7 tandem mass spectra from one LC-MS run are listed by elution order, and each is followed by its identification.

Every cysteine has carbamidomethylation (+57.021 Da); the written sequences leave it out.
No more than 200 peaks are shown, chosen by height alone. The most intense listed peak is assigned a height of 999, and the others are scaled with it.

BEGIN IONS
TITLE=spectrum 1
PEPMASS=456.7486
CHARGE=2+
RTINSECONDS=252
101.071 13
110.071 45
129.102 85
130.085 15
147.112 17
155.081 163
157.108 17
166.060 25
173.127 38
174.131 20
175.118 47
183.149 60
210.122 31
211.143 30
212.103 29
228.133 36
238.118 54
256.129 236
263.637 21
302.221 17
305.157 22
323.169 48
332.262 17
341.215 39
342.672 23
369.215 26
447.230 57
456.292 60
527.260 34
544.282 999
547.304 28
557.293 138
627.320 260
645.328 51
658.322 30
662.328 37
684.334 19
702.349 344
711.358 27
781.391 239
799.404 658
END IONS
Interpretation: IPGTPGTGGR
Certainty: very high
Peak annotations: int(PG) = 155.08; y1-18 = 157.11; y1 = 175.12; a2 = 183.15; b2 = 211.14; int(PGT-18) = 238.12; int(PGT) = 256.13; y6-18^2 = 263.64; y7^2 = 323.17; a4 = 341.22; y8-18^2 = 342.67; b4 = 369.22; y5 = 447.23; y6-17 = 527.26; y6 = 544.28; y7-18 = 627.32; y7 = 645.33; y8-18 = 684.33; y8 = 702.35; y9-18 = 781.39; y9 = 799.40

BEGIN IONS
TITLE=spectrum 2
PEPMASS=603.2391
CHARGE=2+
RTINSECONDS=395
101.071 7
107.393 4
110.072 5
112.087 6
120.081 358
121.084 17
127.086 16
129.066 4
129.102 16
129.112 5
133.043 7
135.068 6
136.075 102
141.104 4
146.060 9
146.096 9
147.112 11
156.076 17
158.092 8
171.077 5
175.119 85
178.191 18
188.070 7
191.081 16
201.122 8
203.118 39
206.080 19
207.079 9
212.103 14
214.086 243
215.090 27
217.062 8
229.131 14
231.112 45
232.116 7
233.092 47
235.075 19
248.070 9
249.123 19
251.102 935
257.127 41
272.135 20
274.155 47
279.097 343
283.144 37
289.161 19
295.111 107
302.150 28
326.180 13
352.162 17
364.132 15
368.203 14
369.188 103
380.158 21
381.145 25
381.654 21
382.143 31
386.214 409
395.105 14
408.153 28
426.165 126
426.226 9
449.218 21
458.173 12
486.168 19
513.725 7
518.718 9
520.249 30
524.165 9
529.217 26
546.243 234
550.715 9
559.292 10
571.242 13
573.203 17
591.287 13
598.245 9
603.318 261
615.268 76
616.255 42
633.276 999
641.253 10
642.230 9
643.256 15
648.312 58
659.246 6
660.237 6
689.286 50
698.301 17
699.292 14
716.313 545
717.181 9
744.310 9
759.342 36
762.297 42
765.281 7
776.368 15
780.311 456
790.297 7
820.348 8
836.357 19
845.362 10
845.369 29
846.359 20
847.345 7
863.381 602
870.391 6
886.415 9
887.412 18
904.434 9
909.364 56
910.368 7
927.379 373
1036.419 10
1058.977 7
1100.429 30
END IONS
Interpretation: DYFM[+15.9949]SCPNR
Certainty: very high
Peak annotations: imm R-17 = 112.09; imm F = 120.08; imm F 13C = 121.08; imm R = 129.11; imm C(cam) = 133.04; imm Y = 136.08; y1-17 = 158.09; y1 = 175.12; int(M[+15.9949]S-28) = 207.08; int(PN) = 212.10; int(M[+15.9949]S-18) = 217.06; int(M[+15.9949]S) = 235.08; int(SC) = 248.07; a2 = 251.10; y2-17 = 272.14; b2 = 279.10; y2 = 289.16; int(FM[+15.9949]) = 295.11; y3-18 = 368.20; y3-17 = 369.19; y6-18^2 = 381.65; y6-17^2 = 382.14; y3 = 386.21; int(M[+15.9949]SC) = 395.11; b3-18 = 408.15; b3 = 426.17; int(YFM[+15.9949]) = 458.17; y4-17 = 529.22; y4 = 546.24; precursor-64^2 = 571.24; b4 = 573.20; y5-18 = 615.27; y5-17 = 616.26; y5 = 633.28; b5 = 660.24; y6-64 = 716.31; y6-18 = 762.30; y6 = 780.31; y7-64 = 863.38; y7-18 = 909.36; y7-18 13C = 910.37; y7 = 927.38

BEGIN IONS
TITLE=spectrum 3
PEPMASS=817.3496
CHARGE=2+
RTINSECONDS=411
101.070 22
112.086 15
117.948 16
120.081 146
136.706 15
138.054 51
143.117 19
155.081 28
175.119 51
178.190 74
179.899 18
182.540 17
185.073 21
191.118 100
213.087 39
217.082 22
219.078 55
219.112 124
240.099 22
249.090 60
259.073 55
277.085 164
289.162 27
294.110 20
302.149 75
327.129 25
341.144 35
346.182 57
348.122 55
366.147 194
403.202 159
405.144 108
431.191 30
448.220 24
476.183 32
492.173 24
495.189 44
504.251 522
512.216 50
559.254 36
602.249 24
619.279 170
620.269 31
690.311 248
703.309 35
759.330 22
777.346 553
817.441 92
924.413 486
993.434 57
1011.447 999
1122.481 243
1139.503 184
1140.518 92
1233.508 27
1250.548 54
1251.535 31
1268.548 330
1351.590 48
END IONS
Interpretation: FAM[+15.9949]EQSFSADTGGGGR
Certainty: very high
Peak annotations: imm Q = 101.07; imm R-17 = 112.09; imm F = 120.08; y1 = 175.12; a2 = 191.12; int(DT) = 217.08; int(AM[+15.9949]) = 219.08; b2 = 219.11; int(M[+15.9949]E-28) = 249.09; int(M[+15.9949]E-18) = 259.07; int(M[+15.9949]E) = 277.09; y3 = 289.16; b3-64 = 302.15; y4 = 346.18; int(AM[+15.9949]E) = 348.12; b3 = 366.15; y5 = 403.20; int(M[+15.9949]EQ) = 405.14; b4-64 = 431.19; int(AM[+15.9949]EQ) = 476.18; int(M[+15.9949]EQS) = 492.17; b4 = 495.19; y6 = 504.25; y7-17 = 602.25; y7 = 619.28; y8 = 690.31; y9-18 = 759.33; y9 = 777.35; y10 = 924.41; y11-18 = 993.43; y11 = 1011.45; y12-17 = 1122.48; y12 = 1139.50; y13 = 1268.55; y14-64 = 1351.59

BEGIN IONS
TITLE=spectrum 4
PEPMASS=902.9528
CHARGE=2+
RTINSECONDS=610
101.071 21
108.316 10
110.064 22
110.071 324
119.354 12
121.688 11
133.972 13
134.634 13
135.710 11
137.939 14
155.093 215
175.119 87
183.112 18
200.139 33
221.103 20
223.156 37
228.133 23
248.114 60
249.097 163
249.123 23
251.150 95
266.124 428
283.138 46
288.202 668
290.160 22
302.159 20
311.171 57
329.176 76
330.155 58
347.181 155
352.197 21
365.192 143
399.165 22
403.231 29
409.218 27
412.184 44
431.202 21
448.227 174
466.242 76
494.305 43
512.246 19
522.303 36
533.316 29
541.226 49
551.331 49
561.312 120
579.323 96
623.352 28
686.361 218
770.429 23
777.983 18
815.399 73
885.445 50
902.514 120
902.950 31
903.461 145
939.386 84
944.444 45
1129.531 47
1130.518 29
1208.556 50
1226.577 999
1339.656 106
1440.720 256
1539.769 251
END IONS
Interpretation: HQVTLPGQEEPWDIR
Certainty: very high
Peak annotations: imm Q = 101.07; imm H = 110.07; y1 = 175.12; int(QV-28) = 200.14; int(QV) = 228.13; b2-18 = 248.11; b2-17 = 249.10; b2 = 266.12; int(PGQ) = 283.14; y2 = 288.20; b3-18 = 347.18; b3 = 365.19; int(PWD) = 399.17; y3 = 403.23; int(PGQE) = 412.18; b4-18 = 448.23; b4 = 466.24; int(PWDI) = 512.25; int(PGQEE) = 541.23; a5 = 551.33; b5-18 = 561.31; b5 = 579.32; y5 = 686.36; y6 = 815.40; precursor^2 = 902.95; y7 = 944.44; y9 = 1129.53; y10-18 = 1208.56; y10 = 1226.58; y11 = 1339.66; y12 = 1440.72; y13 = 1539.77

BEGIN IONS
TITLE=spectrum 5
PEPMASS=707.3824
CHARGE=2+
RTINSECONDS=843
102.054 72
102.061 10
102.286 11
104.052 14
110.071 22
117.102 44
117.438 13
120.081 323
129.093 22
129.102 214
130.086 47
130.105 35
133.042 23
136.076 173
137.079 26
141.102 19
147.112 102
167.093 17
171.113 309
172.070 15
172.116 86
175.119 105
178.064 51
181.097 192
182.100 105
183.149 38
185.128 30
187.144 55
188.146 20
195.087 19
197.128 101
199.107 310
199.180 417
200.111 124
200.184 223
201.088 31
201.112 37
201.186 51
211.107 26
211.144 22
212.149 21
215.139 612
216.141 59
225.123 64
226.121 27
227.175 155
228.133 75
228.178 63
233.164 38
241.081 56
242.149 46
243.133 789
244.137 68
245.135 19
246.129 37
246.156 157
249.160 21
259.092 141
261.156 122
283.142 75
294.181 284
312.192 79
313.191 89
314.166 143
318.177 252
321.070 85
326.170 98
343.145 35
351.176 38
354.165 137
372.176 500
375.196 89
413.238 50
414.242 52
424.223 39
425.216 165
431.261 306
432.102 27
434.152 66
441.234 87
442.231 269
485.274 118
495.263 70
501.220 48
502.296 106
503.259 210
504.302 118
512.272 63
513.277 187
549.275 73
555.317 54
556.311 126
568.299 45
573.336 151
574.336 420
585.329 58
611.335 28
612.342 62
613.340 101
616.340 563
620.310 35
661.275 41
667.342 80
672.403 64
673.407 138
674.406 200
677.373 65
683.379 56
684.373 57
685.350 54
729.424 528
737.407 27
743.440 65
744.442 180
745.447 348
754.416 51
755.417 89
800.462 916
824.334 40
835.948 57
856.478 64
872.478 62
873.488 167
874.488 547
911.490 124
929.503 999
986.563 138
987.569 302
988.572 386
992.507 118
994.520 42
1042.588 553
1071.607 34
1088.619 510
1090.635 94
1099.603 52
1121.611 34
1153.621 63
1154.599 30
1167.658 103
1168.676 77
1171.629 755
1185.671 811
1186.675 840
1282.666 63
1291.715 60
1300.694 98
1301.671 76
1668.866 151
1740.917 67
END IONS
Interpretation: IEELEALLQEAR
Certainty: very high
Peak annotations: imm E = 102.05; y1 = 175.12; a2 = 215.14; a2 13C = 216.14; b2-18 = 225.12; b2 = 243.13; b2 13C = 244.14; y2 = 246.16; b3-18 = 354.17; b3 = 372.18; y3 = 375.20; int(LQEA) = 442.23; int(EELE) = 501.22; y4 = 503.26; y5 = 616.34; y6 = 729.42; y7 = 800.46; y8 = 929.50; y9 = 1042.59; y10-18 = 1153.62; y10-17 = 1154.60; y10 = 1171.63; y11-18 = 1282.67

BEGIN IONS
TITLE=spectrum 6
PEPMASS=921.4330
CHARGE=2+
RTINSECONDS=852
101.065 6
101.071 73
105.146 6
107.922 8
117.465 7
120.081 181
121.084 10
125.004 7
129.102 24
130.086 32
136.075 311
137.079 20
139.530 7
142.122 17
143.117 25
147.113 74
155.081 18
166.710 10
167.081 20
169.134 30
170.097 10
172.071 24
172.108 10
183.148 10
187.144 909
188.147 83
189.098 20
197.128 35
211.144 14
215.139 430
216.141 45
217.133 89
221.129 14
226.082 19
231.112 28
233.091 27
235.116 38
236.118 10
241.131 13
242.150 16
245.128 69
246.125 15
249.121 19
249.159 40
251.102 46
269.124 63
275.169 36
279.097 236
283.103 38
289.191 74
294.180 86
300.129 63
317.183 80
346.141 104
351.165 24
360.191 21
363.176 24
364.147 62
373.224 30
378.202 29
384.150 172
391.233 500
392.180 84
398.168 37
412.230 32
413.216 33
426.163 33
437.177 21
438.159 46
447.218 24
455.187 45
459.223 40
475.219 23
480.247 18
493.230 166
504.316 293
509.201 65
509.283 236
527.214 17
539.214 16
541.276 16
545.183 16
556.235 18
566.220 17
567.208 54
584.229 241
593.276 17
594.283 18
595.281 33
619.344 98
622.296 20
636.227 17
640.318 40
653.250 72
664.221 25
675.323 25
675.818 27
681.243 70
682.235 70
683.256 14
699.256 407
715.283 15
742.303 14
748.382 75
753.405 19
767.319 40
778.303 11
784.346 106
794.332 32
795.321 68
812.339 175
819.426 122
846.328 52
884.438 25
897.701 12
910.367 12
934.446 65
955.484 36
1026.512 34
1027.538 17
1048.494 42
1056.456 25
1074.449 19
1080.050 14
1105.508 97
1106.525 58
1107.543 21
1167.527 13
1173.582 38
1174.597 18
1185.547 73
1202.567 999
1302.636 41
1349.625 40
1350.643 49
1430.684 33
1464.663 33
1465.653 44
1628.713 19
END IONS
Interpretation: TLYDFPGNDAEDLPFK
Certainty: very high
Peak annotations: imm F = 120.08; imm F 13C = 121.08; y1-18 = 129.10; y1-17 = 130.09; imm Y = 136.08; imm Y 13C = 137.08; y1 = 147.11; int(PG) = 155.08; int(GN) = 172.07; int(LP-28) = 183.15; a2 = 187.14; a2 13C = 188.15; b2-18 = 197.13; int(LP) = 211.14; b2 = 215.14; b2 13C = 216.14; int(FP-28) = 217.13; int(FP) = 245.13; int(YD-28) = 251.10; int(PGN) = 269.12; int(YD) = 279.10; y2 = 294.18; b3-18 = 360.19; y3-18 = 373.22; b3 = 378.20; int(PGND) = 384.15; y3 = 391.23; int(LYD) = 392.18; int(YDF) = 426.16; int(PGNDA) = 455.19; b4-18 = 475.22; b4 = 493.23; y4 = 504.32; int(PGNDAE) = 584.23; y11-17^2 = 593.28; y5 = 619.34; y12^2 = 675.32; y12^2 13C = 675.82; y6 = 748.38; y7 = 819.43; y8 = 934.45; y9 = 1048.49; y10 = 1105.51; y11-17 = 1185.55; y11 = 1202.57; y12 = 1349.63; y13 = 1464.66

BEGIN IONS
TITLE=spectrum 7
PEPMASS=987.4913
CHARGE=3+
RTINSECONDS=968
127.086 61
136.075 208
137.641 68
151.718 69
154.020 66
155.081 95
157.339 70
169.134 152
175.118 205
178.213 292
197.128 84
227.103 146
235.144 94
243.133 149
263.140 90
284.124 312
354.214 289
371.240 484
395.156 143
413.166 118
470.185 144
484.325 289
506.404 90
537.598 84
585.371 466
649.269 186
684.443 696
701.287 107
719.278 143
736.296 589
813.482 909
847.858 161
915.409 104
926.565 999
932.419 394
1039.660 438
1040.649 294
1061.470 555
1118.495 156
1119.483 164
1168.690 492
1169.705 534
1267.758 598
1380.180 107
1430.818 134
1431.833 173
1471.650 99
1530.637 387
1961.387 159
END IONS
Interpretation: SPGDGHNAPVEGPEGEYVELLEVTLPVR
Certainty: very high
Peak annotations: int(PG-28) = 127.09; imm Y = 136.08; int(PG) = 155.08; int(PV-28) = 169.13; y1 = 175.12; int(PV) = 197.13; int(PE) = 227.10; int(YV-28) = 235.14; int(EL) = 243.13; int(YV) = 263.14; int(EGP) = 284.12; y3-17 = 354.21; y3 = 371.24; int(EGPE) = 413.17; y4 = 484.33; y5 = 585.37; y6 = 684.44; b8-17 = 719.28; b8 = 736.30; y7 = 813.48; y8 = 926.57; b10 = 932.42; y9 = 1039.66; b11 = 1061.47; b12 = 1118.50; y10 = 1168.69; y11 = 1267.76; y26-17^2 = 1380.18; y12 = 1430.82; y12 13C = 1431.83; b16 = 1530.64

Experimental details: The protein sample was treated with trypsin for digestion. What were the spectra measured on? Orbitrap Fusion Lumos.